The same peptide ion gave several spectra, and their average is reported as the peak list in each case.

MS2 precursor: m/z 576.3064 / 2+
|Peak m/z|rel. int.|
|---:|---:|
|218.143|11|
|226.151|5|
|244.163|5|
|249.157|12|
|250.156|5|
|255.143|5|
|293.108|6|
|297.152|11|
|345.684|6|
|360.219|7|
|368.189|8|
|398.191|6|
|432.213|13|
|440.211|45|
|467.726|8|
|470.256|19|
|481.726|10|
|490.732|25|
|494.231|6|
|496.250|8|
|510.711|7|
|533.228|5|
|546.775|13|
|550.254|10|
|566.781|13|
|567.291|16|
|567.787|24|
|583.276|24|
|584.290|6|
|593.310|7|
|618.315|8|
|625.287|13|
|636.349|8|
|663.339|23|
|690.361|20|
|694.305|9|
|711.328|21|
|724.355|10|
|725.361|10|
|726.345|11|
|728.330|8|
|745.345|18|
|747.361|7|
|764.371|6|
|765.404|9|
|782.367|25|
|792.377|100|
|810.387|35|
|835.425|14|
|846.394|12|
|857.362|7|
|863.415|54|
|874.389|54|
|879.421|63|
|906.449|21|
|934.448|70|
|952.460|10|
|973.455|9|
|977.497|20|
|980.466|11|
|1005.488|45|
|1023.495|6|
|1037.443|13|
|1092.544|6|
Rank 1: RTEYLEAAAK, 0.99
Modified residues: none | Elemental formula: C50H82N14O17 | Matched intensity: 42% | Bonds covered: 7 of 9 | Order not shown by the fragments: R1-E3
What each peak is: b6 at 792.377; b8 at 934.448; b7 at 863.415; b9 at 1005.488; precursor-NH3²⁺ at 567.787; b5 at 663.339; a8 at 906.449; a9 at 977.497; precursor-H2O²⁺ at 567.291; a7 at 835.425; b7²⁺ at 432.213; b7-NH3 at 846.394; y2 at 218.143; b4 at 550.254; y7 at 765.404; b8²⁺ at 467.726; y4 at 360.219; b4-NH3 at 533.228

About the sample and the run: Organism: Zea mays. For these spectra the fragmentation method was CID.